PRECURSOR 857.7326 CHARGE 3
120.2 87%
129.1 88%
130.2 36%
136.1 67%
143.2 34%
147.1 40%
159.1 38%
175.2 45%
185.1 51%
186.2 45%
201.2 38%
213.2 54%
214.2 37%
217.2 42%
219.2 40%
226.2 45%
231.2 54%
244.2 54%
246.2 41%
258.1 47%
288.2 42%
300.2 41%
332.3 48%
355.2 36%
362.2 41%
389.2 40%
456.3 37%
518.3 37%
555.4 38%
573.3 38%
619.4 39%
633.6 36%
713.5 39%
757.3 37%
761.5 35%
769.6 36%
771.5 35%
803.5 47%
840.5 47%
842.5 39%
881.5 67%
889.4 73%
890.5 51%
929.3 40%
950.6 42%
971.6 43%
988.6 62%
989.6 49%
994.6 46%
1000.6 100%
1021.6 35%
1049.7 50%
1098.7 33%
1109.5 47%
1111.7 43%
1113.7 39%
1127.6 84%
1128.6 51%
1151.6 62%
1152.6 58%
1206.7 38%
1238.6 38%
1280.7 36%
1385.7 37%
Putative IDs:
1. ETENVGSSQEVENAFM(+15.99)ALTEGGKK	0.90
Mods: oxidation on M16
Molecular formula: C106H171N29O43S
Theoretical neutral mass: 2570.1806 Da
Precursor mass error: -1.8 ppm
Bond coverage: 11 of 23
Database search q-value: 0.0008
Protein match: Spectrin alpha chain (A0A913XIN2)
Protein's organism: Exaiptasia diaphana
Order not shown by the fragments: E1-T2, E3-N4, S7-F15, A17-L18, G22-K23
Marked peaks: [(147.1, "y1"), (332.3, "y3"), (389.2, "y4"), (518.3, "y5"), (619.4, "y6"), (803.5, "y8"), (950.6, "y9"), (971.6, "y18++"), (1049.7, "y20++"), (231.2, "b2"), (573.3, "b5"), (129.1, "y1-H2O"), (120.2, "F immonium")]

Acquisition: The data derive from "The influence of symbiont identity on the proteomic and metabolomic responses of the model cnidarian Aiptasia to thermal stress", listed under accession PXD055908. The sample was sourced from Exaiptasia diaphana. Conditions of this sample: material: host tissue fraction (symbionts removed). Digest: trypsin. The fragmentation method was HCD, and the measurements were made on Orbitrap Fusion Lumos. Expect fragment mass errors of up to 0.5 m/z.